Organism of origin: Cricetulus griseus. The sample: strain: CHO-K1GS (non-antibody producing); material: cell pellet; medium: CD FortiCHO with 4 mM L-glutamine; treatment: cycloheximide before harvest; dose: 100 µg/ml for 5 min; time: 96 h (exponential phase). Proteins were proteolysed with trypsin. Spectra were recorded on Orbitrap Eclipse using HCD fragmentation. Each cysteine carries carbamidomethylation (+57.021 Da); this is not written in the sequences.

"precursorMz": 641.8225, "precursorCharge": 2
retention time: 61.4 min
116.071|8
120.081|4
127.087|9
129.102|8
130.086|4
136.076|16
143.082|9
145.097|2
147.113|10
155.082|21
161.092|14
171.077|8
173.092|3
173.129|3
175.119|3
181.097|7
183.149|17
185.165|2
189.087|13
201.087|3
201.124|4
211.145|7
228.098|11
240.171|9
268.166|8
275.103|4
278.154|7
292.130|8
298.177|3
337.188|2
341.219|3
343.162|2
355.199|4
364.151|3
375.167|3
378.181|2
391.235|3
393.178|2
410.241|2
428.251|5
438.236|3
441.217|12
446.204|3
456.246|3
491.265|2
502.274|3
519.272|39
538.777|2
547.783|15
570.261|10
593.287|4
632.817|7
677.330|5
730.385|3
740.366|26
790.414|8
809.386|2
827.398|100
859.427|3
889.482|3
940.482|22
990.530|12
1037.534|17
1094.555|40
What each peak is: 127.087: internal GP-CO; 129.102: y1-H2O; 130.086: y1-NH3; 136.076: Y immonium; 147.113: y1; 155.082: internal GP; 161.092: a2; 171.077: b2-H2O; 173.092: internal AE-CO; 173.129: internal IS-CO; 183.149: internal PI-CO; 189.087: b2; 201.087: internal AE; 201.124: internal IS; 211.145: internal PI; 228.098: b3-H2O; 268.166: internal GPI; 278.154: y2; 298.177: internal PIS; 343.162: b4; 355.199: internal GPIS; 364.151: internal AEY; 428.251: a5; 438.236: b5-H2O; 441.217: y3; 456.246: b5; 519.272: y9²⁺; 538.777: y10-H2O²⁺; 547.783: y10²⁺; 570.261: y4; 632.817: prec-H2O²⁺; 740.366: y6; 809.386: y7-H2O; 827.398: y7; 940.482: y8; 1037.534: y9; 1094.555: y10
Leading candidate: STGPISVAEYMK
Chance of being right: 0.99
Modifications: none
Molecular formula: C56H91N13O19S
Monoisotopic mass: 1281.6275 Da
Precursor mass error: +2.3 ppm
Share of listed intensity explained: 80%
Bonds covered: 9 of 11
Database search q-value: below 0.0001
Source protein: Protein arginine methyltransferase NDUFAF7 (Ndufaf7, A0A9J7GFV5)
Position in protein: 72-83
Neutral mass: 1281.630 Da
Residues the ladder does not order: S1-T2, V7-A8